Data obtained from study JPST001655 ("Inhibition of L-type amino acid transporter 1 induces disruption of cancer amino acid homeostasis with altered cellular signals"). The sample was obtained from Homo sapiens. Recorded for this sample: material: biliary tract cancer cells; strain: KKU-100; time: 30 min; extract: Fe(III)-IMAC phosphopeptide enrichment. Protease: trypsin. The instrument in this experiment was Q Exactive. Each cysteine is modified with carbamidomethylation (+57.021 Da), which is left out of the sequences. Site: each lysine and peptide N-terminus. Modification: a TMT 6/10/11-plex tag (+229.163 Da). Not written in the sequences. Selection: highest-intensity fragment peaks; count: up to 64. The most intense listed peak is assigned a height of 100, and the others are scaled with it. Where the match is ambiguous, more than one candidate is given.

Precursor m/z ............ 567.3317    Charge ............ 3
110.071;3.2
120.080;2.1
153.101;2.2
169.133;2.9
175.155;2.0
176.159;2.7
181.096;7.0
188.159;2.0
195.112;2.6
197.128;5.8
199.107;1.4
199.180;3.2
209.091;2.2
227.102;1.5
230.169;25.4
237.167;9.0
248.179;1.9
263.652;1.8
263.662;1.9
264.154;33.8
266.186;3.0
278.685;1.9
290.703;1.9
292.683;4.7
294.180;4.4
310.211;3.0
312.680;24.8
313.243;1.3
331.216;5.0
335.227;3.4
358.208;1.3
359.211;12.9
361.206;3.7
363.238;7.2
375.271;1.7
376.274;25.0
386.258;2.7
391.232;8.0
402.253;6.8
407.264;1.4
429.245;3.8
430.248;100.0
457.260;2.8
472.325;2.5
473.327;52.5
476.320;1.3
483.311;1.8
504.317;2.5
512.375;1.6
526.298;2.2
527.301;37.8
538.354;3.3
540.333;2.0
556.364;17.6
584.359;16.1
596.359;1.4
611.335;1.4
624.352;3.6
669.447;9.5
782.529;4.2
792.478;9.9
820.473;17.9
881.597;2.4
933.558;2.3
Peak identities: 430.248 b2, 473.327 y2, 527.301 b3, 230.169 intact tag, 376.274 y1, 820.473 b6, 556.364 y3-H3PO4, 359.211 b1, 792.478 a6, 669.447 y4-H3PO4, 237.167 y2 2+, 391.232 int PPPV, 402.253 a2, 197.128 int PV, 331.216 a1, 294.180 int PPV, 782.529 y5-H3PO4, 624.352 b4, 335.227 y4-H3PO4 2+, 538.354 y8-H3PO4 2+, 310.211 int PVL, 169.133 int PV-CO, 195.112 int PP, 504.317 int PPPVL, 881.597 y6-H3PO4, 933.558 b7, 278.685 y3-H3PO4 2+, 596.359 a4, 407.264 int PPVL
Candidates:
- EAPPPVLLT(ph)PK: near certain
Chemical formula: C71[13C]8H133N14[15N]2O22P; Mass error: +0.3 ppm; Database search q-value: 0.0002; Protein: Protein PRRC2A (PRRC2A, P48634); Location: 1339-1349; Neutral mass: 1698.973 Da; Residues whose order the peaks leave open: P5-V6, L8-T9